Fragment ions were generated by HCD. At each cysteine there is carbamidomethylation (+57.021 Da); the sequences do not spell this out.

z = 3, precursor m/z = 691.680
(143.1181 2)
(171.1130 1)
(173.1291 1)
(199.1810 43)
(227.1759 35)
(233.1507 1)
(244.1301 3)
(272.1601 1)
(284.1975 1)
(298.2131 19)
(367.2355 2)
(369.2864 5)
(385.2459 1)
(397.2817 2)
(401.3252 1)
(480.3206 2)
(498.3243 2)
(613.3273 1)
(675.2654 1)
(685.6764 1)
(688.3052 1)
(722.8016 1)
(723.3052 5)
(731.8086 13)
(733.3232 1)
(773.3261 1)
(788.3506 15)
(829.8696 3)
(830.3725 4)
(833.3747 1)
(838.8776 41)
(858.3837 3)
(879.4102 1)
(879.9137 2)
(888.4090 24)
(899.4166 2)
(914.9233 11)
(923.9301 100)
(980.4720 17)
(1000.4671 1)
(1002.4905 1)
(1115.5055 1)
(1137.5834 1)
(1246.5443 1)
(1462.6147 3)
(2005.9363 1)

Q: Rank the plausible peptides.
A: {"ILAVTISEMDTGNDDKHTL": "very high"}

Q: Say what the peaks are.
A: 233.1507 y2, 613.3273 y5, 899.4166 y8, 1000.4671 y9, 1115.5055 y10, 1246.5443 y11, 688.3052 y12^2, 1462.6147 y13, 731.8086 y13^2, 788.3506 y14^2, 838.8776 y15^2, 888.4090 y16^2, 923.9301 y17^2, 980.4720 y18^2, 227.1759 b2, 298.2131 b3, 397.2817 b4, 498.3243 b5, 722.8016 y13-H2O^2, 723.3052 y13-NH3^2, 829.8696 y15-H2O^2, 830.3725 y15-NH3^2, 879.4102 y16-H2O^2, 879.9137 y16-NH3^2, 914.9233 y17-H2O^2, 480.3206 b5-H2O, 199.1810 a2, 369.2864 a4, 685.6764 parent-H2O^3, 143.1181 int AV-CO, 171.1130 int AV, 244.1301 int DK, 272.1601 int AVT, 284.1975 int LAV, 385.2459 int LAVT

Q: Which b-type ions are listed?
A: b2, b3, b4 and b5.